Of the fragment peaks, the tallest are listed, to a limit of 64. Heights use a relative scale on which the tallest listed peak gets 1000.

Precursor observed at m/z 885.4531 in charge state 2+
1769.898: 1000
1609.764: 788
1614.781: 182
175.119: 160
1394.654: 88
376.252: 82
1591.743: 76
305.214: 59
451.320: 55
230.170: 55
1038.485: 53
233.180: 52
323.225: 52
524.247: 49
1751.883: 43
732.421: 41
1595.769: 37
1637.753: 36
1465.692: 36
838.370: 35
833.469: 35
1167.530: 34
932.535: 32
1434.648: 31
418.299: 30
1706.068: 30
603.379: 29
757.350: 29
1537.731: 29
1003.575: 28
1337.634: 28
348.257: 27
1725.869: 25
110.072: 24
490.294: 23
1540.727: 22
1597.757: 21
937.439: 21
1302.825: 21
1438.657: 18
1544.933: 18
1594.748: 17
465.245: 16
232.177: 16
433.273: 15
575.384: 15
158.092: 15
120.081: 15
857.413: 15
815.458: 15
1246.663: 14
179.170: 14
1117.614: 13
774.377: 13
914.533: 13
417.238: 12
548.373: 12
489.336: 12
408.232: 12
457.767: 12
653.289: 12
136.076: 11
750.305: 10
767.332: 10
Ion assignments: 175.119 [y1 +R]; 524.247 [y4 +FSD]; 653.289 [y5 +E]; 767.332 [y6 +N]; 838.370 [y7 +A]; 937.439 [y8 +V]; 1038.485 [y9 +T]; 1167.530 [y10 +E]; 1337.634 [y12 +GI]; 1394.654 [y13 +G]; 376.252 [b1 +[TMTpro]-A]; 433.273 [b2 +G]; 490.294 [b3 +G]; 603.379 [b4 +I]; 732.421 [b5 +E]; 833.469 [b6 +T]; 932.535 [b7 +V]; 1003.575 [b8 +A]; 1117.614 [b9 +N]; 1246.663 [b10 +E]; 158.092 [y1-NH3]; 750.305 [y6-NH3]; 815.458 [b6-H2O]; 914.533 [b7-H2O]; 348.257 [a1]; 575.384 [a4]; 1769.898 [precursor]; 120.081 [immonium F]; 305.214 [cleaved tag]
Match: [TMTpro]-AGGIETVANEFSDR (prob. 0.99)
Precursor mass error: +0.0 ppm; Bond coverage: 11 of 13; Protein: Heat shock protein 105 kDa (HSPH1, A0A9F2NVP1); Location: 20-33; Organism: Python bivittatus; Precursor neutral mass: 1768.892 Da; Order not fixed by the main ion series: F11-D13

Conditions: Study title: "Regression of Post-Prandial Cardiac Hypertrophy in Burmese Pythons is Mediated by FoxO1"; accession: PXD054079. Sample from Python bivittatus. The sample: material: heart ventricle tissue; mixed: pooled feeding timepoints (TMT multiplex). Protease: trypsin. Instrument = Q Exactive HF-X. Fragment peaks have been charge-reduced to 1+ wherever their charge could be determined.